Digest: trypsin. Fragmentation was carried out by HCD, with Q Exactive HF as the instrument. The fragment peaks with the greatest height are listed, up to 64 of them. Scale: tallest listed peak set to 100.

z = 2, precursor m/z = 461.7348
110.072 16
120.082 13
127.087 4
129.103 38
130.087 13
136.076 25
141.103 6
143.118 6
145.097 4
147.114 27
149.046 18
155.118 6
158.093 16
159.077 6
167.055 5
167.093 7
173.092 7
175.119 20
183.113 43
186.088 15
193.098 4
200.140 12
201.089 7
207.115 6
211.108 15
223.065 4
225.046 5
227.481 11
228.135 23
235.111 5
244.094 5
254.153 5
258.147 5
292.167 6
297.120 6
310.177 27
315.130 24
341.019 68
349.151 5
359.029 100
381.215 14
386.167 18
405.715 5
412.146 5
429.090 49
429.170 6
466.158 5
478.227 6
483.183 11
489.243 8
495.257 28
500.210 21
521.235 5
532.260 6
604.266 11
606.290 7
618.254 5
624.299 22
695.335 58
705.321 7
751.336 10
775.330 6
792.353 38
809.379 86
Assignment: INAENAYK (99%)
Formula: C40H63N11O14
Monoisotopic mass: 921.4556 Da
Precursor mass error: -0.6 ppm
Intensity explained: 47%
Cleavages seen: 7 of 7
Order not shown by the fragments: none
Fragment matches:
- y1-H2O, 129.10
- y1-NH3, 130.09
- immonium Y, 136.08
- y1, 147.11
- a2, 200.14
- b2-NH3, 211.11
- b2, 228.14
- y2-H2O, 292.17
- internal NAE-H2O, 297.12
- y2, 310.18
- internal NAE, 315.13
- internal NAY, 349.15
- y3, 381.22
- internal AENA, 386.17
- internal NAEN, 429.17
- y4-NH3, 478.23
- y4, 495.26
- y5-H2O, 606.29
- y5, 624.30
- y6, 695.34
- y7-NH3, 792.35
- y7, 809.38